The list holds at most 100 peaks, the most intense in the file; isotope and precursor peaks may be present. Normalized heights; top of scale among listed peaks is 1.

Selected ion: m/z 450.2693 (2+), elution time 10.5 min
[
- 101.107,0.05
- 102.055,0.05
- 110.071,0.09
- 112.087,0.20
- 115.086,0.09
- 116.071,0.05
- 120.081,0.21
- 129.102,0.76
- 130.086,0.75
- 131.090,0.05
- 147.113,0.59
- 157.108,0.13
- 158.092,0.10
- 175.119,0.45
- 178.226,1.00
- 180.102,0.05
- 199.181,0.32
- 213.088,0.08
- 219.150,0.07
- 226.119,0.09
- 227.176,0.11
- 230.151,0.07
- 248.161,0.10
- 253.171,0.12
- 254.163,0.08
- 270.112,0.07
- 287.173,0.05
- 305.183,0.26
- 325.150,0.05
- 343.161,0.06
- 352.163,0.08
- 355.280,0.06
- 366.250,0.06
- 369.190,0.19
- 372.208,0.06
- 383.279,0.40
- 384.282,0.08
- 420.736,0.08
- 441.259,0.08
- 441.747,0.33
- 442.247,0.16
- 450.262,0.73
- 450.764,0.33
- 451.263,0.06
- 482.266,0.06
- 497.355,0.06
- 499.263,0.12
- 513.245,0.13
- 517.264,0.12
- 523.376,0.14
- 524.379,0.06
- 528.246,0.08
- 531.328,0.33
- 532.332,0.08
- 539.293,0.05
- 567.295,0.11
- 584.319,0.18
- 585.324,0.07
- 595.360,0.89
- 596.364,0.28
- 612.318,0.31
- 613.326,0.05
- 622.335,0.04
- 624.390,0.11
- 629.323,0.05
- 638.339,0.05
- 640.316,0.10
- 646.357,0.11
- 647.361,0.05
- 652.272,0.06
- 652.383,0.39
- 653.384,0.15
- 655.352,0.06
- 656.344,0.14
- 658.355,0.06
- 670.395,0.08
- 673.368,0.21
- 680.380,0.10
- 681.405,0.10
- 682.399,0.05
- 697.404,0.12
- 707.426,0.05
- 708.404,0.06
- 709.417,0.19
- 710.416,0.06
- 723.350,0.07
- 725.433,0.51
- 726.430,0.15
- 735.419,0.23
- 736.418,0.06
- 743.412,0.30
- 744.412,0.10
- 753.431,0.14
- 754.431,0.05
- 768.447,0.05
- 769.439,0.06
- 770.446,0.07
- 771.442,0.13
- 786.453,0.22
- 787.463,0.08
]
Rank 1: LIRPDGTK (99%)
Modifications: none; Theoretical neutral mass: 898.5236 Da; Mass error: +0.5 ppm; Backbone bonds with an ion: 6 of 7; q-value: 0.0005; Neutral mass: 898.524 Da; Order taken from the database: P4-D5
Fragment matches: 101.107 (imm K); 112.087 (imm R-NH3); 129.102 (y1-H2O); 130.086 (y1-NH3); 131.090 (y1-NH3+i); 147.113 (y1); 199.181 (a2); 227.176 (b2); 230.151 (y2-H2O); 248.161 (y2); 270.112 (int PDG); 287.173 (y3-H2O); 305.183 (y3); 355.280 (a3); 366.250 (b3-NH3); 369.190 (int RPD); 383.279 (b3); 384.282 (b3+i); 517.264 (y5); 595.360 (b5); 596.364 (b5+i); 624.390 (a6); 652.383 (b6); 653.384 (b6+i); 655.352 (y6-H2O); 656.344 (y6-NH3); 673.368 (y6); 725.433 (a7); 735.419 (b7-H2O); 736.418 (b7-H2O+i); 753.431 (b7); 754.431 (b7+i); 768.447 (y7-H2O); 786.453 (y7); 787.463 (y7+i)

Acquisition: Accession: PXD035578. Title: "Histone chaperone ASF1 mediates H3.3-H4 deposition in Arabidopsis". The origin of the sample is Arabidopsis thaliana. Recorded for this sample: strain: Col-0; method: IP-MS, 140 min gradient, Orbitrap. enzyme=trypsin. Fragmentation: HCD.